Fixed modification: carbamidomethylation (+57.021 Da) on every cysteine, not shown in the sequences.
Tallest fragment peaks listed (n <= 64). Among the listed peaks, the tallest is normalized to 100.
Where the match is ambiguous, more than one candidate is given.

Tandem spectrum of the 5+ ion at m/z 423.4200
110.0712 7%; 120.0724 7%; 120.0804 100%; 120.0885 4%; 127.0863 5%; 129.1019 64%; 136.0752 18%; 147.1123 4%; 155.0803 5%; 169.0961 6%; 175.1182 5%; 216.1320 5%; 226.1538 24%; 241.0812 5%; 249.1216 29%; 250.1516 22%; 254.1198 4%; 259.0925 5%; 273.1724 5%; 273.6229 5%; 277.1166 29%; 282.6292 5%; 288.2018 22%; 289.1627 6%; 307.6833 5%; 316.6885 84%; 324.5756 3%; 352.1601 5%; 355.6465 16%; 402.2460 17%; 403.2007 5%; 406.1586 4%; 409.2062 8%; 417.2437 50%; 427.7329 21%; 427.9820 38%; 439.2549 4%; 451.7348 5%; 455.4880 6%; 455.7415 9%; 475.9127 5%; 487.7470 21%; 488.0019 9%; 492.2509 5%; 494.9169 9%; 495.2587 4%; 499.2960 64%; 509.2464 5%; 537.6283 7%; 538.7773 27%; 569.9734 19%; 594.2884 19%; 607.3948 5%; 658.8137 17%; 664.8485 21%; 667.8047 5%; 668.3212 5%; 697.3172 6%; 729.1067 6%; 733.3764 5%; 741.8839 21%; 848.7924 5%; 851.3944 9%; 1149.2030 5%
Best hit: FEEPKGPPARQEDSKELR [0.99]
Mods: none; Mass error: +1.7 ppm; Taxon: Homo sapiens
Fragment ions:
m/z 120.0804: immonium F
m/z 316.6885: y5^2+
m/z 417.2437: y3
m/z 277.1166: b2
m/z 249.1216: a2
m/z 226.1538: PK internal
m/z 288.2018: y2
m/z 664.8485: y11^2+
m/z 741.8839: y13^2+
m/z 569.9734: y15^3+
m/z 537.6283: y14^3+
m/z 169.0961: PA internal
m/z 273.1724: y4^2+
m/z 175.1182: y1
m/z 241.0812: EE-H2O internal
m/z 216.1320: SK internal
m/z 155.0803: GP internal
m/z 475.9127: y12^3+
m/z 127.0863: GP-CO internal
m/z 733.3764: y13-NH3^2+
m/z 307.6833: y5-H2O^2+
m/z 259.0925: EE internal
m/z 406.1586: b3

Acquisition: The sample under study is from Homo sapiens. The peptides result from digestion with trypsin. The data were collected using HCD fragmentation.